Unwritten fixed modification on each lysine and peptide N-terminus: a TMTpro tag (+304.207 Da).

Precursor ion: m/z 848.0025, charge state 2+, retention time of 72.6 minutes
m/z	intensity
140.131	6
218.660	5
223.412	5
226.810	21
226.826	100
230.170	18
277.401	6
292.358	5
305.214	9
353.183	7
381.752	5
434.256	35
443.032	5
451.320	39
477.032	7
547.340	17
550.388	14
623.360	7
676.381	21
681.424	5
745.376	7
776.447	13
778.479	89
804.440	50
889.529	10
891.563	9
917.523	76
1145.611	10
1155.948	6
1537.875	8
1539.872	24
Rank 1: EIEQLPMVK
Reliability: high
Modified residues: only the fixed ones
Molecular formula: C64[13C]14H133N13[15N]4O21S
Calculated monoisotopic mass: 1693.9934 Da
Mass error: -1.7 ppm
Share of listed intensity explained: 62%
Bond coverage: 8 of 8
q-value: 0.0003
Peaks accounted for:
778.479	y_4
917.523	b_5
804.440	b_4
451.320	y_1
434.256	b_1
676.381	b_3
547.340	b_2
550.388	y_2
776.447	a_4
889.529	a_5
1145.611	b_7
891.563	y_5
305.214	intact tag
681.424	y_3

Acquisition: Proteolytic enzyme: trypsin. Spectrometer: Orbitrap Fusion Lumos.